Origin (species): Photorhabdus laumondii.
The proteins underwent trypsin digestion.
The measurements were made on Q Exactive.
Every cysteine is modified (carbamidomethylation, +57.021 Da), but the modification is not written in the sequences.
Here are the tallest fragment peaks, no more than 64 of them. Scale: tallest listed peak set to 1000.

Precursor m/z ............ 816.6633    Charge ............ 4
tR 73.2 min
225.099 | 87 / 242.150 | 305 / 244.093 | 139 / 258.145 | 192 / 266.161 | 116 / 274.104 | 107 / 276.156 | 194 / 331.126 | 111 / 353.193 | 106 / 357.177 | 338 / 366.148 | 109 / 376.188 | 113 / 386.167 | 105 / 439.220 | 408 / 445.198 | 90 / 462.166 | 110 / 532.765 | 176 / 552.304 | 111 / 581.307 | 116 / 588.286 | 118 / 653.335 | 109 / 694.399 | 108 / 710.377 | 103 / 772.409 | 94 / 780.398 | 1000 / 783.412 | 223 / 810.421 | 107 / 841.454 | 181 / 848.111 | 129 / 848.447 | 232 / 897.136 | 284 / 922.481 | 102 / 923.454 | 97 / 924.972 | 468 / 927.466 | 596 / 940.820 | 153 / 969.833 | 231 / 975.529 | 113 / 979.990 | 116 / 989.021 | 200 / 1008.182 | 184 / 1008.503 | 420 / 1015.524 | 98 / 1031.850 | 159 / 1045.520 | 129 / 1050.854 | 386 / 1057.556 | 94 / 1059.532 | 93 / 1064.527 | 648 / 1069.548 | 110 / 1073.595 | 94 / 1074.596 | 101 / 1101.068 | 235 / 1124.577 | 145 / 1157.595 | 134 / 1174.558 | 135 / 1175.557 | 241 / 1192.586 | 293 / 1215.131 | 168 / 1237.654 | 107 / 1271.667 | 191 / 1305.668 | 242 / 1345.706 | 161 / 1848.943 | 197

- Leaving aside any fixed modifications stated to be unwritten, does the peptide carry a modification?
  No reportable modification.

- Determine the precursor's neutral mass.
  3262.624 Da = 4 × (m/z − 1.00728).

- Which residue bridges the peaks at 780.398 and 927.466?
  The gap is 147.068, which matches phenylalanine (F), residue mass 147.068.

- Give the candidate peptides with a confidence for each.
  #1 LGADSMFLDISHKPADFIIQHFPMIYEK: 0.99

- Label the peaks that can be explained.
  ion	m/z
y2	276.156
y3	439.220
y4	552.304
y6	780.398
y7	927.466
y8	1064.527
y8(2+)	532.765
y9	1192.586
y10	1305.668
y10(2+)	653.335
y12(2+)	783.412
y15	1848.943
y15(2+)	924.972
y16(2+)	989.021
y17(2+)	1057.556
y18(2+)	1101.068
y20(2+)	1215.131
y20(3+)	810.421
y21(2+)	1271.667
y21(3+)	848.111
y22(3+)	897.136
y23(3+)	940.820
y24(3+)	969.833
y26(3+)	1031.850
y27(3+)	1050.854
b3	242.150
b4	357.177
b17(2+)	923.454
b18(2+)	979.990
y2-H2O	258.145
y9-NH3	1175.557
y9-NH3(2+)	588.286
int. SH	225.099
int. GAD	244.093
int. HK	266.161
int. ADS	274.104
int. GADS	331.126
int. SHK	353.193
int. SMF	366.148
int. FLD	376.188
y21(3+)+i	848.447

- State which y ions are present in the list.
  y2, y3, y4, y6, y7, y8, y9, y10, y12, y15, y16, y17, y18, y20, y21, y22, y23, y24, y26 and y27.

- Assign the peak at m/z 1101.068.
  At m/z 1101.068: y18(2+), corresponding to the last 18 residues (SHKPADFIIQHFPMIYEK), charge 2+.

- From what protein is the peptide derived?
  L-aspartate oxidase (nadB, A0A6L9JUH5), residues 305 to 332.

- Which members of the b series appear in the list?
  b3, b4, b17 and b18.